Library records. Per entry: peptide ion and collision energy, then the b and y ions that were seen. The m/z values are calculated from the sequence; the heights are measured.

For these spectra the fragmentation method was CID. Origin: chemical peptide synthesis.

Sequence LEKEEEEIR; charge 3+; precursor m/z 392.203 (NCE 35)
175.119 | 12 y1; 209.126 | 1 y3²⁺; 243.134 | 22 b2; 250.639 | 1 b4²⁺; 273.648 | 3 y4²⁺
288.203 | 28 y2; 315.161 | 5 b5²⁺; 338.169 | 6 y5²⁺; 371.229 | 19 b3; 379.682 | 9 b6²⁺
417.246 | 24 y3; 444.203 | 7 b7²⁺; 466.738 | 100 y7²⁺; 500.271 | 5 b4; 531.259 | 100 y8²⁺
546.288 | 11 y4; 629.314 | 3 b5; 675.331 | 3 y5; 758.357 | 1 b6; 804.373 | 7 y6
887.399 | 1 b7; 932.468 | 1 y7

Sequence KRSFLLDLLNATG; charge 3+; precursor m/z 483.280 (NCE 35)
143.105 | 1 b2²⁺; 177.087 | 11 y2; 248.124 | 1 y3; 260.156 | 1 b4²⁺; 285.203 | 1 b2
316.698 | 5 b5²⁺; 362.167 | 1 y4; 372.235 | 1 b3; 373.240 | 15 b6²⁺; 430.753 | 11 b7²⁺
487.295 | 3 b8²⁺; 519.304 | 1 b4; 543.837 | 7 b9²⁺; 588.335 | 1 y6; 600.859 | 16 b10²⁺
632.388 | 5 b5; 636.377 | 100 b11²⁺; 660.370 | 1 y12²⁺; 686.901 | 29 b12²⁺; 703.362 | 1 y7
745.472 | 2 b6; 816.446 | 1 y8; 860.499 | 1 b7; 973.583 | 1 b8; 1086.667 | 1 b9
1200.710 | 1 b10

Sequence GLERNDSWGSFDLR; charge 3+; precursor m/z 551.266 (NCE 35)
171.113 | 1 b2; 175.119 | 2 y1; 202.119 | 1 y3²⁺; 228.632 | 1 b4²⁺; 275.653 | 3 y4²⁺
288.203 | 53 y2; 300.155 | 1 b3; 319.169 | 6 y5²⁺; 343.167 | 2 b6²⁺; 347.680 | 8 y6²⁺
386.683 | 14 b7²⁺; 403.230 | 18 y3; 440.719 | 34 y7²⁺; 456.257 | 2 b4; 479.723 | 100 b8²⁺
484.235 | 5 y8²⁺; 508.233 | 30 b9²⁺; 541.749 | 5 y9²⁺; 550.298 | 1 y4; 551.749 | 1 b10²⁺
570.299 | 2 b5; 598.770 | 1 y10²⁺; 625.283 | 5 b11²⁺; 637.330 | 34 y5; 682.797 | 23 b12²⁺
685.326 | 8 b6; 694.352 | 100 y6; 739.339 | 2 b13²⁺; 741.342 | 15 y12²⁺; 772.358 | 40 b7
880.431 | 13 y7; 958.438 | 11 b8; 967.463 | 1 y8; 1015.459 | 3 b9; 1082.490 | 1 y9
1102.491 | 1 b10

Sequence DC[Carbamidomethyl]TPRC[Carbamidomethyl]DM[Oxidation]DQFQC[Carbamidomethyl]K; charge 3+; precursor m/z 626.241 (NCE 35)
276.065 | 11 b2; 307.143 | 5 y2; 315.637 | 1 b5²⁺; 355.668 | 1 y5²⁺; 377.113 | 7 b3
395.652 | 1 b6²⁺; 413.182 | 1 y6²⁺; 435.202 | 4 y3; 453.166 | 1 b7²⁺; 474.165 | 1 b4
486.699 | 1 y7²⁺; 526.683 | 4 b8²⁺; 544.213 | 1 y8²⁺; 582.270 | 13 y4; 584.197 | 14 b9²⁺
648.226 | 5 b10²⁺; 702.279 | 2 y10²⁺; 710.329 | 4 y5; 721.760 | 4 b11²⁺; 750.805 | 88 y11²⁺
785.790 | 4 b12²⁺; 790.297 | 1 b6; 801.329 | 100 y12²⁺; 825.356 | 5 y6; 865.805 | 2 b13²⁺
881.344 | 1 y13²⁺; 905.324 | 1 b7; 972.391 | 1 y7; 1052.359 | 1 b8; 1087.418 | 1 y8
1167.386 | 1 b9; 1295.445 | 1 b10

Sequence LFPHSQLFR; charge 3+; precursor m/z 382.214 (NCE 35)
175.119 | 1 y1; 218.139 | 1 y3²⁺; 248.139 | 1 b4²⁺; 261.160 | 14 b2; 282.169 | 1 y4²⁺
291.655 | 1 b5²⁺; 322.187 | 1 y2; 325.685 | 1 y5²⁺; 355.685 | 1 b6²⁺; 358.213 | 1 b3
394.214 | 1 y6²⁺; 412.227 | 1 b7²⁺; 435.271 | 1 y3; 442.741 | 100 y7²⁺; 495.271 | 1 b4
516.275 | 2 y8²⁺; 563.330 | 1 y4; 582.303 | 1 b5; 650.362 | 1 y5; 710.362 | 1 b6
787.421 | 1 y6

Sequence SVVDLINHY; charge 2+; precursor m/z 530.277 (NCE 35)
182.081 | 7 y1; 187.108 | 29 b2; 286.176 | 12 b3; 319.140 | 5 y2; 330.179 | 1 y5²⁺
387.693 | 1 y6²⁺; 401.203 | 7 b4; 433.183 | 33 y3; 437.227 | 34 y7²⁺; 439.740 | 12 b8²⁺
486.761 | 5 y8²⁺; 514.287 | 26 b5; 546.267 | 44 y4; 627.371 | 16 b6; 659.351 | 14 y5
741.414 | 2 b7; 774.378 | 45 y6; 873.446 | 100 y7; 878.473 | 17 b8; 972.515 | 1 y8

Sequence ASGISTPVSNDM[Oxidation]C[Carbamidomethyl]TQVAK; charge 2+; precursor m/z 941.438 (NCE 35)
317.218 | 2 y3; 329.182 | 4 b4; 416.214 | 1 b5; 445.277 | 2 y4; 517.262 | 8 b6
546.325 | 2 y5; 585.250 | 1 y10²⁺; 614.314 | 1 b7; 683.310 | 20 y12²⁺; 706.355 | 3 y6
713.383 | 7 b8; 733.834 | 12 y13²⁺; 800.415 | 1 b9; 853.391 | 8 y7; 905.919 | 3 y17²⁺
914.458 | 5 b10; 968.418 | 6 y8; 1029.485 | 3 b11; 1082.460 | 9 y9; 1169.493 | 40 y10
1176.520 | 2 b12; 1268.561 | 3 y11; 1336.551 | 2 b13; 1365.614 | 100 y12; 1437.599 | 1 b14
1466.661 | 11 y13; 1553.693 | 11 y14; 1565.657 | 3 b15; 1664.725 | 6 b16; 1735.763 | 2 b17

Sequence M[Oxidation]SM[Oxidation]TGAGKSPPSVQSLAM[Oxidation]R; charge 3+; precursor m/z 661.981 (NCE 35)
235.075 | 6 b2; 297.157 | 1 y5²⁺; 322.154 | 4 y2; 361.187 | 6 y6²⁺; 382.110 | 9 b3
393.191 | 21 y3; 410.721 | 5 y7²⁺; 442.186 | 9 b9²⁺; 454.237 | 1 y8²⁺; 483.158 | 14 b4
490.712 | 7 b10²⁺; 502.763 | 11 y9²⁺; 506.276 | 19 y4; 539.239 | 3 b11²⁺; 540.179 | 5 b5
551.290 | 100 y10²⁺; 582.755 | 10 b12²⁺; 593.308 | 74 y5; 594.806 | 46 y11²⁺; 611.216 | 14 b6
632.289 | 33 b13²⁺; 668.238 | 4 b7; 687.364 | 67 y13²⁺; 696.318 | 25 b14²⁺; 721.366 | 59 y6
739.834 | 8 b15²⁺; 751.393 | 57 y15²⁺; 796.333 | 24 b8; 796.376 | 24 b16²⁺; 801.917 | 69 y16²⁺
820.435 | 14 y7; 875.435 | 41 y17²⁺; 883.365 | 49 b9; 905.413 | 8 b18²⁺; 907.467 | 10 y8
918.951 | 12 y18²⁺; 980.418 | 2 b10; 1004.519 | 24 y9; 1077.470 | 1 b11; 1101.572 | 9 y10
1164.502 | 4 b12; 1188.604 | 3 y11; 1263.571 | 5 b13; 1316.699 | 1 y12

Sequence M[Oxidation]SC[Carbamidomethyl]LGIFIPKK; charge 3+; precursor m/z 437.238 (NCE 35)
138.108 | 1 y2²⁺; 147.113 | 8 y1; 186.634 | 3 y3²⁺; 235.075 | 18 b2; 243.176 | 11 y4²⁺
275.208 | 2 y2; 316.710 | 46 y5²⁺; 372.261 | 100 y3; 373.252 | 36 y6²⁺; 395.105 | 21 b3
401.763 | 65 y7²⁺; 458.305 | 23 y8²⁺; 485.345 | 35 y4; 508.189 | 7 b4; 538.320 | 52 y9²⁺
565.211 | 24 b5; 581.836 | 56 y10²⁺; 582.301 | 56 b10²⁺; 632.413 | 50 y5; 678.295 | 21 b6
745.497 | 5 y6; 802.519 | 2 y7; 825.363 | 19 b7; 915.603 | 1 y8; 938.447 | 1 b8
1035.500 | 1 b9

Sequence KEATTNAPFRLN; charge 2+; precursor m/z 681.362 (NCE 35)
246.145 | 1 y2; 258.145 | 5 b2; 323.164 | 1 b6²⁺; 329.182 | 6 b3; 359.206 | 2 y6²⁺
402.246 | 6 y3; 407.209 | 1 b8²⁺; 416.227 | 1 y7²⁺; 430.230 | 5 b4; 517.275 | 2 y9²⁺
531.277 | 6 b5; 549.314 | 7 y4; 558.793 | 34 b10²⁺; 615.336 | 42 b11²⁺; 617.315 | 5 y11²⁺
645.320 | 13 b6; 646.367 | 100 y5; 716.357 | 22 b7; 717.404 | 42 y6; 813.410 | 2 b8
831.447 | 34 y7; 932.495 | 33 y8; 960.479 | 4 b9; 1033.542 | 28 y9; 1104.580 | 42 y10
1116.580 | 2 b10; 1229.664 | 2 b11; 1233.622 | 31 y11

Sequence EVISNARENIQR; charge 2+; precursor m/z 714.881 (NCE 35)
229.118 | 13 b2; 303.178 | 8 y2; 342.202 | 4 b3; 408.228 | 1 y6²⁺; 416.262 | 9 y3
429.234 | 4 b4; 443.746 | 8 y7²⁺; 450.233 | 1 b8²⁺; 500.768 | 10 y8²⁺; 507.254 | 3 b9²⁺
530.305 | 58 y4; 543.277 | 1 b5; 544.284 | 12 y9²⁺; 600.826 | 25 y10²⁺; 614.314 | 4 b6
627.826 | 2 b11²⁺; 650.360 | 100 y11²⁺; 659.347 | 33 y5; 770.416 | 16 b7; 886.485 | 3 y7
899.458 | 31 b8; 1000.528 | 2 y8; 1013.501 | 13 b9; 1087.560 | 2 y9; 1126.585 | 24 b10
1200.644 | 1 y10; 1254.644 | 50 b11

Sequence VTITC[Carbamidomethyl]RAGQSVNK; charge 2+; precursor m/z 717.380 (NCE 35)
261.156 | 38 y2; 314.207 | 3 b3; 352.190 | 2 y7²⁺; 360.224 | 11 y3; 366.197 | 1 b6²⁺
415.255 | 6 b4; 430.226 | 4 b8²⁺; 430.241 | 4 y8²⁺; 447.256 | 28 y4; 494.256 | 3 b9²⁺
510.256 | 8 y9²⁺; 537.772 | 7 b10²⁺; 560.780 | 38 y10²⁺; 575.286 | 8 b5; 575.315 | 8 y5
587.306 | 5 b11²⁺; 617.322 | 59 y11²⁺; 632.336 | 26 y6; 644.327 | 13 b12²⁺; 667.846 | 53 y12²⁺
703.373 | 24 y7; 731.387 | 25 b6; 802.424 | 28 b7; 859.445 | 32 b8; 859.474 | 32 y8
987.504 | 62 b9; 1019.505 | 24 y9; 1074.536 | 36 b10; 1120.553 | 34 y10; 1173.604 | 100 b11
1233.637 | 13 y11; 1287.647 | 35 b12; 1334.685 | 1 y12